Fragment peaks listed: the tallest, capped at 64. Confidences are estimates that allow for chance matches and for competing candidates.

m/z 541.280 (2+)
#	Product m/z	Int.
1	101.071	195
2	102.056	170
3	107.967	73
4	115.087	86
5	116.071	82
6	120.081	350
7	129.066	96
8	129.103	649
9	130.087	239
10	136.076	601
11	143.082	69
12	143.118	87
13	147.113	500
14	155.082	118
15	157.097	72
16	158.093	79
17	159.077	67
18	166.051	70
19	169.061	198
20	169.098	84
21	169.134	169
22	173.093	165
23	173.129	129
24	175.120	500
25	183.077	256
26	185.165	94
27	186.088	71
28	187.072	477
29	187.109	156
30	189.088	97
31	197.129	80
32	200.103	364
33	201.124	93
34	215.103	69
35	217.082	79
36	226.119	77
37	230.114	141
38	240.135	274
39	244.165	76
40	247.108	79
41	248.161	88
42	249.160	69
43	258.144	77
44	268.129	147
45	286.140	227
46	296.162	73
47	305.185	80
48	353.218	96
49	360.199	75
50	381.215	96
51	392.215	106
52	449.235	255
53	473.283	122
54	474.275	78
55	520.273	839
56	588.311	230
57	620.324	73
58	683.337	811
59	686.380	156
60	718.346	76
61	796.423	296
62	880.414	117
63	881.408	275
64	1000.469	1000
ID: EGVLYAGSGTK (prob. 99%)
Modifications: none
Chemical formula: C47H76N12O17
Intensity explained: 49%
Organism: Homo sapiens
Observed mass: 1080.545 Da
Residues whose order the peaks leave open: E1-G2
Matched peaks:
int(AG-CO)	101.07
a1	102.06
int(AG)	129.07
y1-H2O	129.10
y1-NH3	130.09
imm Y	136.08
y1	147.11
int(GV)	157.10
a2	159.08
b2-H2O	169.06
b2	187.07
y2	248.16
a3	258.14
b3-H2O	268.13
b3	286.14
y3	305.19
b4-H2O	381.22
y4	392.22
y5	449.24
y6	520.27
y7	683.34
y8	796.42

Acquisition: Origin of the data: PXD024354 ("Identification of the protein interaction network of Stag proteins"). Sample from Homo sapiens. Experimental condition: strain: HCT116 RAD21-mAID-mClover OsTIR1; material: chromatin-bound protein immunoprecipitate. For digestion, trypsin was used. Tandem mass spectra were obtained on Q Exactive. Where isotope peaks gave a fragment's charge, it was converted to its singly charged m/z.